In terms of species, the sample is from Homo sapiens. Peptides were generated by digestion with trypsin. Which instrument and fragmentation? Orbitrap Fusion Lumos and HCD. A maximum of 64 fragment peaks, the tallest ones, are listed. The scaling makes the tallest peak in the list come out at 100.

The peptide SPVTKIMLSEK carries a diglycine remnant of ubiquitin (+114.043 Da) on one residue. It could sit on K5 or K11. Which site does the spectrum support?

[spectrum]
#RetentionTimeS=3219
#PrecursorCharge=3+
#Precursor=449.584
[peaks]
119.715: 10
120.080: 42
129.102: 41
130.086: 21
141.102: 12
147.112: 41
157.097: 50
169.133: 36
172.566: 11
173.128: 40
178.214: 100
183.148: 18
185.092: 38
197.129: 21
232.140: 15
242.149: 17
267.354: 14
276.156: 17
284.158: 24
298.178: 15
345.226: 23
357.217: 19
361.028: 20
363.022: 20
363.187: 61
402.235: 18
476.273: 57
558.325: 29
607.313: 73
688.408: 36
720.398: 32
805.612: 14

The fragment evidence, y3 at 363.187, y4 at 476.273 and y5 at 607.313, agrees with K5 but not with K11. Localized to K5: SPVTK[GG]IMLSEK.

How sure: secure, 99%
Marked peaks: 147.112 [y1] | 276.156 [y2] | 363.187 [y3] | 476.273 [y4] | 607.313 [y5] | 720.398 [y6] | 185.092 [b2] | 284.158 [b3] | 129.102 [y1-H2O] | 130.086 [y1-NH3] | 157.097 [a2] | 169.133 [internal PV-CO] | 197.129 [internal PV] | 298.178 [internal PVT]